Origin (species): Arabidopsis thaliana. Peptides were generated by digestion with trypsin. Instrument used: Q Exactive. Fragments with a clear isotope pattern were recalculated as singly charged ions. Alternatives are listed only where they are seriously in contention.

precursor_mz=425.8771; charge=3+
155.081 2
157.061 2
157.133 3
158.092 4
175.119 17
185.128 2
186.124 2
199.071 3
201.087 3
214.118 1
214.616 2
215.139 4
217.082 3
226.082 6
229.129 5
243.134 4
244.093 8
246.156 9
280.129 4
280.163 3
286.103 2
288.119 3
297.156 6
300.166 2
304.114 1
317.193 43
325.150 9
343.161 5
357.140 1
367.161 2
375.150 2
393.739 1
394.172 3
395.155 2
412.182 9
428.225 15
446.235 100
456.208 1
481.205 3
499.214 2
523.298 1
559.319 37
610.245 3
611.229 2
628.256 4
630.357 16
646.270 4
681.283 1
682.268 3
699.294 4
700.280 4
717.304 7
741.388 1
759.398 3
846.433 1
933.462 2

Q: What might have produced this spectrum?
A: ENVSSEALEAAR (confidence 99%)

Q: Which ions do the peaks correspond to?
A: {"int. AL-CO": 157.133, "y1-NH3": 158.092, "y1": 175.119, "int. AL": 185.128, "int. NV-CO": 186.124, "int. SE-H2O": 199.071, "int. EA": 201.087, "int. NV": 214.118, "y4-H2O^2": 214.616, "int. LE-CO": 215.139, "int. SE": 217.082, "b2-H2O": 226.082, "y2-NH3": 229.129, "int. LE": 243.134, "b2": 244.093, "y2": 246.156, "y5^2": 280.163, "int. SSE-H2O": 286.103, "int. SEA": 288.119, "y3-NH3": 300.166, "int. SSE": 304.114, "y3": 317.193, "b3-H2O": 325.150, "b3": 343.161, "int. SSEA": 375.150, "b4-H2O": 412.182, "y4-H2O": 428.225, "y4": 446.235, "b5-H2O": 499.214, "y5": 559.319, "b6-H2O": 628.256, "y6": 630.357, "b6": 646.270, "b7-H2O": 699.294, "b7-NH3": 700.280, "b7": 717.304, "y7-H2O": 741.388, "y7": 759.398, "y8": 846.433, "y9": 933.462}

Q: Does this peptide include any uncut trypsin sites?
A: Missed sites: 0.

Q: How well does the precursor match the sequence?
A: The m/z calculates to 425.8774, so the error is -0.6 ppm.